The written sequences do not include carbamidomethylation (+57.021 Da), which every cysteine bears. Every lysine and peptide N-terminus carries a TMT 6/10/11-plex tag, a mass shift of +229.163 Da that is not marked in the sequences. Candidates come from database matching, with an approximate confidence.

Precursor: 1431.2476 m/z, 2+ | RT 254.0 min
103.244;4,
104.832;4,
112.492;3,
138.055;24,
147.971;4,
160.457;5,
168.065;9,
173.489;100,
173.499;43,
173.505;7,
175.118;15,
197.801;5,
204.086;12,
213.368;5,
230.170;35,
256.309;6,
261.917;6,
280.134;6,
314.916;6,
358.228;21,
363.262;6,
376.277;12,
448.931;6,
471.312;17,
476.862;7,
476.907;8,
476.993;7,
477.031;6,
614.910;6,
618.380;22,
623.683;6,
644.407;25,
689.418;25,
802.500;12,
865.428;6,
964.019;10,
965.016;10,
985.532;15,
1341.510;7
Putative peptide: QLFALSCTAEEQGVLPEDLSGVIR (fairly high, 90%)
PTMs: only the fixed ones; Calculated mass: 2860.4843 Da; Mass error: -1.3 ppm; Order taken from the database: S6-L15, P16-D18, L19-I23
Peak identities: 175.118 (y1) | 230.170 (whole tag) | 358.228 (b1) | 471.312 (b2) | 618.380 (b3) | 644.407 (y6) | 689.418 (b4) | 802.500 (b5) | 985.532 (y9)

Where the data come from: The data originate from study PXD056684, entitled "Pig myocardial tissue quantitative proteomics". The biological source of the sample is Sus scrofa domesticus. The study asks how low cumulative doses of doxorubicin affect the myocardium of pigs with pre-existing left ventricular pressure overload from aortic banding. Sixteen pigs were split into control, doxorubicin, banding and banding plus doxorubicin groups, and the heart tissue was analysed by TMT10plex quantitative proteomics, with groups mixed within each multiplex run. Recorded for this sample: strain: Large White; material: myocardial tissue. Proteolytic enzyme: trypsin. Instrument = Orbitrap Fusion; fragmentation = HCD.